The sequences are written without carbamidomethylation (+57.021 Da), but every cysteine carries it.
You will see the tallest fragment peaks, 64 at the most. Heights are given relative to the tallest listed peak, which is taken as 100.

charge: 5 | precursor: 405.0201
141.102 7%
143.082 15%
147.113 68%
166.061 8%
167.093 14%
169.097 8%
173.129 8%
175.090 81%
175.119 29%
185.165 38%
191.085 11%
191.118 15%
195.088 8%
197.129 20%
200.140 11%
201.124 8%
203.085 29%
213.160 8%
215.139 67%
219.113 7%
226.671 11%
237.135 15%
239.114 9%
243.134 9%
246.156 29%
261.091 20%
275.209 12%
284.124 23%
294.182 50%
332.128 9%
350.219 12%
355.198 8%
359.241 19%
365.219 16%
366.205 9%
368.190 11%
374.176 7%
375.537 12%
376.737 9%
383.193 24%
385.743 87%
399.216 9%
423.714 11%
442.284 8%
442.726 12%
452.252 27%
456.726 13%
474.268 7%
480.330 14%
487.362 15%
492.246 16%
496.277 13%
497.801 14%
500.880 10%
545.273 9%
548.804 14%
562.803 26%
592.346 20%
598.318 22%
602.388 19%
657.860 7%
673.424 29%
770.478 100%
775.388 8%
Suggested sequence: IVHTSVHGVGHAFVQSAFK
How sure: fairly high, 90%
Calculated monoisotopic mass: 2020.0643 Da
Precursor mass error: -0.1 ppm
Matched intensity: 22%
Bonds covered: 8 of 18
From protein: Phosphoglucomutase 2 (pgm2, A0A8C4IV70)
Protein positions: 252-270
Protein's organism: Dicentrarchus labrax
Neutral mass: 2020.064 Da
Ion assignments: 147.113 -> y1, 185.165 -> a2, 213.160 -> b2, 294.182 -> y2, 350.219 -> b3, 365.219 -> y3, 375.537 -> b11^3, 399.216 -> b12^3, 452.252 -> y4, 562.803 -> b11^2, 598.318 -> b12^2

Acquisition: The sample under study is from Dicentrarchus labrax. Sample conditions: material: liver; time: 85 days of feeding. The sample was digested using trypsin. Analysis was carried out on Q Exactive.